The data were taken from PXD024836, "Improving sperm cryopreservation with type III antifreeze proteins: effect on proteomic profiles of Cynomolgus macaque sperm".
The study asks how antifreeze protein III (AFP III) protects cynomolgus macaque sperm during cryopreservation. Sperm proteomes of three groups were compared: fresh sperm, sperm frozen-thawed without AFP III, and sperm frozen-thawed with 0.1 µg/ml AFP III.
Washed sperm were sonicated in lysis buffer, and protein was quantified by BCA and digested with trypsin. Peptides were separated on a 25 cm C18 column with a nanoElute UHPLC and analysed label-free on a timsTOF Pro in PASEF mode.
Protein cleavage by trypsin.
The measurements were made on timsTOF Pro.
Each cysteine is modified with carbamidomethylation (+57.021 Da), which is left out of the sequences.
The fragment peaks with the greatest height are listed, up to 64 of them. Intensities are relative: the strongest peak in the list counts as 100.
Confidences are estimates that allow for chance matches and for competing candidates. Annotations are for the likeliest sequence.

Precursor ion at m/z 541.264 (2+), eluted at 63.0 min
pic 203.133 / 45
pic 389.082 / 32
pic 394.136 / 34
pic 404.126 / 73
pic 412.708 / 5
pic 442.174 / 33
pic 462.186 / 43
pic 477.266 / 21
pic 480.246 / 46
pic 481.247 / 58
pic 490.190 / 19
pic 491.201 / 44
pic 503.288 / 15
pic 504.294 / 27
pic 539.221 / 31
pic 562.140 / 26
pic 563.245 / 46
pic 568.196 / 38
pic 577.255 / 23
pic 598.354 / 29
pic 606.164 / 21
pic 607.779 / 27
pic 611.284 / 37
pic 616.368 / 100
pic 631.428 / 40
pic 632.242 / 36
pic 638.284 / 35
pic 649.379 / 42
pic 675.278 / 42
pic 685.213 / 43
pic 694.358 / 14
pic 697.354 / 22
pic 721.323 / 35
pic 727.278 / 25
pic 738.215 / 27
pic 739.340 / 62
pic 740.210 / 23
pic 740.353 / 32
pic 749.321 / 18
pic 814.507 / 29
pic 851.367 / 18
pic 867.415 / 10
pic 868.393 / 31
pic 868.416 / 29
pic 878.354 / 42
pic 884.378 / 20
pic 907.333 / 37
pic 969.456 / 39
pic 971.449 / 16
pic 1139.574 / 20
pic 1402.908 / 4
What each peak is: y4 at 480.246, y5 at 611.284, y6-18 at 721.323, y6 at 739.340, y7 at 867.415
Peptide matches:
1. LTQQMFDAK [likely]